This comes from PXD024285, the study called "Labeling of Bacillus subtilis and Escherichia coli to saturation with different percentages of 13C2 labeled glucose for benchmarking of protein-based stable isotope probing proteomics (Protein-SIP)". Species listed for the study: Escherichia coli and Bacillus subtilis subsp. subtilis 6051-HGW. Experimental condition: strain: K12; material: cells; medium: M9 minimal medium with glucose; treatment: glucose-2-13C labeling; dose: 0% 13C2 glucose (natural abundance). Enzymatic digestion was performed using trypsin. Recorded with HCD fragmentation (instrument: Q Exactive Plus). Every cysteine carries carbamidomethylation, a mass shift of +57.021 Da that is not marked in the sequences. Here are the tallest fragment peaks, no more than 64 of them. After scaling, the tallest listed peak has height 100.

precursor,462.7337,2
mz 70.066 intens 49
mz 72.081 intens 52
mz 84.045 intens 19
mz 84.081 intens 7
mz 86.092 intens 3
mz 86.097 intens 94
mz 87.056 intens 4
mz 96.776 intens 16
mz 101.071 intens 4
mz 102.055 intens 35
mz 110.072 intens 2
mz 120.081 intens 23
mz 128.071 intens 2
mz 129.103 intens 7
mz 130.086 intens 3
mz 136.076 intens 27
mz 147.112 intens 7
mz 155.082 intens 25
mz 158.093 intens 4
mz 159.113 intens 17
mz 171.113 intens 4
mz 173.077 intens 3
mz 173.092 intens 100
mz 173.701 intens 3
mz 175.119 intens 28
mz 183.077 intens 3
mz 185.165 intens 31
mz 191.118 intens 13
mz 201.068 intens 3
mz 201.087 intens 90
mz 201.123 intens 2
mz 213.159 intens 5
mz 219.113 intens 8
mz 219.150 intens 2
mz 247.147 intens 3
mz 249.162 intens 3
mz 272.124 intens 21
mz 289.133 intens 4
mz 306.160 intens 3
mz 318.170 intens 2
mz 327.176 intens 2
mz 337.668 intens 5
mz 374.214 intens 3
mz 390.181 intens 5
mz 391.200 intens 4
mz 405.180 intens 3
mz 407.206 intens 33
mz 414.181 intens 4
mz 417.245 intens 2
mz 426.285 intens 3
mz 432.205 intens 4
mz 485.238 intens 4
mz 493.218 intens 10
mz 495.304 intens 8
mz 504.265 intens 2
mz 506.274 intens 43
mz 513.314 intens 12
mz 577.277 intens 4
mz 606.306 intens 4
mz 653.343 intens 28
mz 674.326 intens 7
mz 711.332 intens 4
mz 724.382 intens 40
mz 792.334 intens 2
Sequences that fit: {"AEAFVTMR": "confident, 99%"}
Chemical formula: C40H65N11O12S
Monoisotopic mass: 923.4535 Da
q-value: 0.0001
Source protein: Cyclic pyranopterin monophosphate synthase (moaC, P0A740)
Precursor neutral mass: 923.453 Da
Order not fixed by the main ion series: A1-E2
Peak assignments:
175.119 y1
306.160 y2
407.206 y3
506.274 y4
653.343 y5
327.176 y5++
724.382 y6
201.087 b2
272.124 b3
158.093 y1-NH3
289.133 y2-NH3
390.181 y3-NH3
318.170 y5-H2O++
183.077 b2-H2O
173.092 a2
191.118 internal AF-CO
201.123 internal VT
219.113 internal AF
72.081 V immonium
84.045 E-H2O immonium
102.055 E immonium
120.081 F immonium